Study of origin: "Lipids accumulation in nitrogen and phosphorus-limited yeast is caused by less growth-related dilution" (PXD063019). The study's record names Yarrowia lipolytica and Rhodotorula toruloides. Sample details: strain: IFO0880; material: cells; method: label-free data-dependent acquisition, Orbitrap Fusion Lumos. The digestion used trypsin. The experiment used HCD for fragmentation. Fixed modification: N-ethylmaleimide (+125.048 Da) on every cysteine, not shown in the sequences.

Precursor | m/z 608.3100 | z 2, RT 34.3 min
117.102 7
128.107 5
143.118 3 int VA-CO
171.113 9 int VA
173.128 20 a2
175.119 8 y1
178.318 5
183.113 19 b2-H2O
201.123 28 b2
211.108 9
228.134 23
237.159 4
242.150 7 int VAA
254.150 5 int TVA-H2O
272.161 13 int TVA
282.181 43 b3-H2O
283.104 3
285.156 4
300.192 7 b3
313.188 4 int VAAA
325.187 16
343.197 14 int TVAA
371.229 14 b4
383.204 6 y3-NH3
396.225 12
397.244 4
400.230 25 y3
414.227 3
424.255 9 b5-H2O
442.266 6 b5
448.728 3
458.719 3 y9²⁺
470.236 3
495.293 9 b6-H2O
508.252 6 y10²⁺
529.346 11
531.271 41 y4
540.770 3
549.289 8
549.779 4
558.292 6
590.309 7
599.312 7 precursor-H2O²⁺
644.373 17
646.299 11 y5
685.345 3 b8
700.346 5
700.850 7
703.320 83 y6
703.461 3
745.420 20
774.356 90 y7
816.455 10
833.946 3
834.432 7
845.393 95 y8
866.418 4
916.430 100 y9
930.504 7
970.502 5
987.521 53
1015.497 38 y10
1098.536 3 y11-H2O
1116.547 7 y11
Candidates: {"VTVAAAGDMPQR": "99%"}
Modified residues: none
Formula: C50H86N16O17S
Calculated mass: 1214.6078 Da
Precursor mass error: -1.9 ppm
Intensity explained: 72%
Stretches of unproven order: P10-Q11